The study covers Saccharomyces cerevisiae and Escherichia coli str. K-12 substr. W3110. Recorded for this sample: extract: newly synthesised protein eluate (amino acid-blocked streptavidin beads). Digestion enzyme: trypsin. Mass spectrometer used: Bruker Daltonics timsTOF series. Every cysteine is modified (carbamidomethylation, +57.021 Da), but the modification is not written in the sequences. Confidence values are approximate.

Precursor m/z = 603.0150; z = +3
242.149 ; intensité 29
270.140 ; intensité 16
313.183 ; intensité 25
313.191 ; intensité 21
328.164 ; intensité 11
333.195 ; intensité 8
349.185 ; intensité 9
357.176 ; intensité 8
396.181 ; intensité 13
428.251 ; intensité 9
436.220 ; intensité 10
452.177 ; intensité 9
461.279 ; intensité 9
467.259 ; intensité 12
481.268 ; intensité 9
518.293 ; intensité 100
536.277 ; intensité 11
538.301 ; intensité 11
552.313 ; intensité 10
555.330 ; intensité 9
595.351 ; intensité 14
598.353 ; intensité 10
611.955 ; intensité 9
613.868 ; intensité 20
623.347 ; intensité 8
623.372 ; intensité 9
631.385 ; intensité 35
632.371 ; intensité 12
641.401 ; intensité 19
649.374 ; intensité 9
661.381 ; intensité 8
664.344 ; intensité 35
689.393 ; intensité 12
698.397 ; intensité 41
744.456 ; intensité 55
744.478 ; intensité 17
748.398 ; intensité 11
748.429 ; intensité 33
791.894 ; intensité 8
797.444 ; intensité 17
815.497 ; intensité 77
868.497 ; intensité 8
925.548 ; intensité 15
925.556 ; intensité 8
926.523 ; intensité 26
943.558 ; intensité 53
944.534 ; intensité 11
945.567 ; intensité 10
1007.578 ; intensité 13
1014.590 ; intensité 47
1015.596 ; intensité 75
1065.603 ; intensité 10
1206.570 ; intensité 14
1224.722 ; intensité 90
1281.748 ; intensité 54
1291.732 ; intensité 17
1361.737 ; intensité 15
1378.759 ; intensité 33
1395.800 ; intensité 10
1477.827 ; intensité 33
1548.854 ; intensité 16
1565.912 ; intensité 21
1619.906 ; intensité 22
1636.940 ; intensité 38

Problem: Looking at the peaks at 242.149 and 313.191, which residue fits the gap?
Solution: With a residue mass of 71.037, alanine (A) matches the gap of 71.042.

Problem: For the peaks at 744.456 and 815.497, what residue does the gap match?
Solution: Gap of 71.041 observed, consistent with residue mass 71.037 for alanine (A).

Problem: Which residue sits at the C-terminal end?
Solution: Lysine, written K.

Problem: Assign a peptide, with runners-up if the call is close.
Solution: AVAAVNGPIAQALIGKDAK
Confidence: 99%
Competing matches: none found

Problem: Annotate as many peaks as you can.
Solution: 242.149 b3 | 313.191 b4 | 461.279 y4 | 518.293 y5 | 555.330 y11-H2O++ | 631.385 y6 | 632.371 y13-H2O++ | 689.393 y14-H2O++ | 698.397 y14++ | 744.456 y7 | 815.497 y8 | 868.497 y18++ | 925.548 y9-H2O | 926.523 y9-NH3 | 943.558 y9 | 1014.590 y10 | 1224.722 y12 | 1281.748 y13 | 1378.759 y14-NH3 | 1395.800 y14 | 1477.827 y15-NH3 | 1548.854 y16-NH3 | 1565.912 y16 | 1619.906 y17-NH3 | 1636.940 y17

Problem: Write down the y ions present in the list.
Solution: y4, y5, y6, y7, y8, y9, y10, y12, y13, y14, y16, y17 and y18.

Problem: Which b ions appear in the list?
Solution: b3 and b4.

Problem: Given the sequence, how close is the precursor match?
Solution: By calculation the m/z is 603.0194, which means an error of -7.3 ppm.

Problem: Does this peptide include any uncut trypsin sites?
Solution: 1 in total, after K16.